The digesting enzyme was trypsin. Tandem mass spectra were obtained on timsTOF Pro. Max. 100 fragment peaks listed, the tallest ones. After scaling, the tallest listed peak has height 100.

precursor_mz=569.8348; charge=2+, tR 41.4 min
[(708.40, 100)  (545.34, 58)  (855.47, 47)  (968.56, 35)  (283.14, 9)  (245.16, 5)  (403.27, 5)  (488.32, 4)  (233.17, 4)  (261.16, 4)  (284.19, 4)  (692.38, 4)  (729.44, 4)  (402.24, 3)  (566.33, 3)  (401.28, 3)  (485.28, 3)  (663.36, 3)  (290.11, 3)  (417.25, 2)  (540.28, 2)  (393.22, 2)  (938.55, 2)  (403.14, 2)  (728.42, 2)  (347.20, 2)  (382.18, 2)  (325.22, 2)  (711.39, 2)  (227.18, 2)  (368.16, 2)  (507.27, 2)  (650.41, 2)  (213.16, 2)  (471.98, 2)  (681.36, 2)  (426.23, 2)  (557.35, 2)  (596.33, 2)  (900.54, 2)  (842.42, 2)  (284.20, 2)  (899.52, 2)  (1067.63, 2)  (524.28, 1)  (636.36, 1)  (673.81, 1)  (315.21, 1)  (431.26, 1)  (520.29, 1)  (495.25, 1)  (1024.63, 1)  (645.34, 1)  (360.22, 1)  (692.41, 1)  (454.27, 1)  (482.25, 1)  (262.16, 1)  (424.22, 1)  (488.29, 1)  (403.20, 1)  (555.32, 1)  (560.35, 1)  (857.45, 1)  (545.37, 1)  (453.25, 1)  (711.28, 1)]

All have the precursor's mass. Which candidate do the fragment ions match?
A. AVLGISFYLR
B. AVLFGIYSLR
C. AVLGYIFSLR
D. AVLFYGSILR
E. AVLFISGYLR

D. Looking at matched b and y ions, we get 4 for A, 7 for B, 4 for C, 9 for D and 6 for E.

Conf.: 99%
Assigned peaks:
- 401.28: y3
- 488.32: y4
- 545.34: y5
- 708.40: y6
- 855.47: y7
- 968.56: y8
- 1067.63: y9
- 284.20: b3
- 431.26: b4
- 403.27: a4
- 213.16: int. VL
- 227.18: int. IL
- 233.17: int. LF-CO
- 261.16: int. LF
- 368.16: int. FYG